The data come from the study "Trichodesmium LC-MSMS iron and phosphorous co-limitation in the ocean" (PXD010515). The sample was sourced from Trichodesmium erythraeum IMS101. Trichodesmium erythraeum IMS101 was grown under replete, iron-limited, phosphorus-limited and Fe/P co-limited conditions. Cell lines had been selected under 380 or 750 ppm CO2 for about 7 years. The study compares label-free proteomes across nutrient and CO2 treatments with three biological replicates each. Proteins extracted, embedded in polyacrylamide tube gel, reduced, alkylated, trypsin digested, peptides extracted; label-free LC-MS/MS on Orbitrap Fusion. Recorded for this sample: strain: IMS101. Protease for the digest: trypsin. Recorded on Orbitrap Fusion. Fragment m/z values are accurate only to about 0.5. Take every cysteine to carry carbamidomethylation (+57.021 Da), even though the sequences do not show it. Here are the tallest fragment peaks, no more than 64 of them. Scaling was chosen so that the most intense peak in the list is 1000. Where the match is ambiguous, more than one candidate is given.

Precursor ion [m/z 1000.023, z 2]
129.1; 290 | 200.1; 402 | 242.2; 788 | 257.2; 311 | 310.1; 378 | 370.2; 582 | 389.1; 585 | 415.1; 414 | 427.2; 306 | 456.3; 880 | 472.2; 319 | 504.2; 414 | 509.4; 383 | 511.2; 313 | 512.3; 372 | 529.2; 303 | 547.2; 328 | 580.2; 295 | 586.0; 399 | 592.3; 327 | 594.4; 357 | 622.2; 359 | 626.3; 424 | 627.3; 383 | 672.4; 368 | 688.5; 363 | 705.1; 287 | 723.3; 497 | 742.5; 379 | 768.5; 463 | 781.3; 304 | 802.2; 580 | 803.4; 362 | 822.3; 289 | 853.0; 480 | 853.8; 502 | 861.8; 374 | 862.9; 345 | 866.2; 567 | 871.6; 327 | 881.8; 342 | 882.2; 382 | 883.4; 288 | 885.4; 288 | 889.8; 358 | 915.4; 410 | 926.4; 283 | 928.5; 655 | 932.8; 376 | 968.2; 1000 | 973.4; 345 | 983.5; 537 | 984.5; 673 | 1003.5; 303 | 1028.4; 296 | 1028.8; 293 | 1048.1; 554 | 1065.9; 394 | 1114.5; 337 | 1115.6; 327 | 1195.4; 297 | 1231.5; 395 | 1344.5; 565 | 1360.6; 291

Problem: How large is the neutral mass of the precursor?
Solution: That works out to 1998.031 Da: (m/z − 1.00728) × 2.

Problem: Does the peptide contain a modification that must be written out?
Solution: Nope.

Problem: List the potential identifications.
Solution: IQQAAQQVEEEKLDIEK
Chance of being right: 99%

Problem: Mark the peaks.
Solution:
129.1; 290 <y(1)-18> | 200.1; 402 <?> | 242.2; 788 <b(2)> | 257.2; 311 <?> | 310.1; 378 <?> | 370.2; 582 <b(3)> | 389.1; 585 <y(3)> | 415.1; 414 <?> | 427.2; 306 <?> | 456.3; 880 <?> | 472.2; 319 <?> | 504.2; 414 <y(4)> | 509.4; 383 <?> | 511.2; 313 <?> | 512.3; 372 <b(5)> | 529.2; 303 <?> | 547.2; 328 <?> | 580.2; 295 <?> | 586.0; 399 <?> | 592.3; 327 <?> | 594.4; 357 <?> | 622.2; 359 <b(6)-18> | 626.3; 424 <?> | 627.3; 383 <?> | 672.4; 368 <?> | 688.5; 363 <?> | 705.1; 287 <?> | 723.3; 497 <?> | 742.5; 379 <?> | 768.5; 463 <b(7)> | 781.3; 304 <?> | 802.2; 580 <?> | 803.4; 362 <?> | 822.3; 289 <?> | 853.0; 480 <?> | 853.8; 502 <?> | 861.8; 374 <?> | 862.9; 345 <?> | 866.2; 567 <?> | 871.6; 327 <?> | 881.8; 342 <?> | 882.2; 382 <?> | 883.4; 288 <?> | 885.4; 288 <?> | 889.8; 358 <?> | 915.4; 410 <?> | 926.4; 283 <?> | 928.5; 655 <?> | 932.8; 376 <?> | 968.2; 1000 <?> | 973.4; 345 <?> | 983.5; 537 <?> | 984.5; 673 <?> | 1003.5; 303 <y(8)> | 1028.4; 296 <?> | 1028.8; 293 <?> | 1048.1; 554 <?> | 1065.9; 394 <?> | 1114.5; 337 <?> | 1115.6; 327 <?> | 1195.4; 297 <?> | 1231.5; 395 <y(10)> | 1344.5; 565 <?> | 1360.6; 291 <?>

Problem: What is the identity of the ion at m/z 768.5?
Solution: The peak at m/z 768.5 is assigned to b(7), which represents the first 7 residues (IQQAAQQ), charge 1+.